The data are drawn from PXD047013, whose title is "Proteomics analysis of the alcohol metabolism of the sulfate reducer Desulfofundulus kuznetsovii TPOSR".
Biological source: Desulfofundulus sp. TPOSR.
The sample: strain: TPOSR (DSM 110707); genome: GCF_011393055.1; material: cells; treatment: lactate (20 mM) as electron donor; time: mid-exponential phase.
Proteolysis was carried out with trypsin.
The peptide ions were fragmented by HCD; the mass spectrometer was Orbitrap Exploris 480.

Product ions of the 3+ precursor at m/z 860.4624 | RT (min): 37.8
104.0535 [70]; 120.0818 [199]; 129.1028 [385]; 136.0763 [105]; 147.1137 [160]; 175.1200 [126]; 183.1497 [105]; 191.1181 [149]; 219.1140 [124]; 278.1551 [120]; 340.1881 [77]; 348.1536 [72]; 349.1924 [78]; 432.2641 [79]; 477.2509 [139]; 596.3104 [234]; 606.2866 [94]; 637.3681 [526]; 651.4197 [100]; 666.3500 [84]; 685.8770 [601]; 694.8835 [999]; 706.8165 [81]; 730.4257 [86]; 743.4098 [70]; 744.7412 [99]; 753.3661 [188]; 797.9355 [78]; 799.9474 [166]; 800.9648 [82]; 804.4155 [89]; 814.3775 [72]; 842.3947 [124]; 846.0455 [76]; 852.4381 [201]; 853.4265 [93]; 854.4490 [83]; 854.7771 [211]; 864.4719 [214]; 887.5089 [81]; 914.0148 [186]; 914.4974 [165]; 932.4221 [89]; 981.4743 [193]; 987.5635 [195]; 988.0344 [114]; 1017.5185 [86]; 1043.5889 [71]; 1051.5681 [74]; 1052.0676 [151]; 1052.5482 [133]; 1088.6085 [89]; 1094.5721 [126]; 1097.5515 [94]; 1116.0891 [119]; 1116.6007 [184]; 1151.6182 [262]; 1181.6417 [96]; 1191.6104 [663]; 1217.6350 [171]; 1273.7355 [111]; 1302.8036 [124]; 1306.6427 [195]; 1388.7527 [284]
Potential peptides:
1. AFEIIREKTGKDPLEVFEQAMK: 0.99
Modifications: none
Theoretical neutral mass: 2578.3465 Da
Share of listed intensity explained: 76%
Backbone bonds with an ion: 16 of 21
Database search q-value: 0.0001
Labelled peaks: 147.1137 -> y(1) | 278.1551 -> y(2) | 349.1924 -> y(3) | 477.2509 -> y(4) | 606.2866 -> y(5) | 753.3661 -> y(6) | 852.4381 -> y(7) | 981.4743 -> y(8) | 1094.5721 -> y(9) | 1191.6104 -> y(10) | 596.3104 -> y(10)^2 | 1306.6427 -> y(11) | 1116.6007 -> y(19)^2 | 744.7412 -> y(19)^3 | 219.1140 -> b(2) | 348.1536 -> b(3) | 730.4257 -> b(6) | 987.5635 -> b(8) | 1088.6085 -> b(9) | 1273.7355 -> b(11) | 637.3681 -> b(11)^2 | 1388.7527 -> b(12) | 694.8835 -> b(12)^2 | 743.4098 -> b(13)^2 | 799.9474 -> b(14)^2 | 864.4719 -> b(15)^2 | 914.0148 -> b(16)^2 | 1052.0676 -> b(18)^2 | 1116.0891 -> b(19)^2 | 1151.6182 -> b(20)^2 | 129.1028 -> y(1)-18 | 1051.5681 -> y(18)-17^2 | 685.8770 -> b(12)-18^2 | 191.1181 -> a(2) | 854.4490 -> precursor-18^3 | 854.7771 -> precursor-17^3 | 340.1881 -> internal PLE | 104.0535 -> M immonium | 120.0818 -> F immonium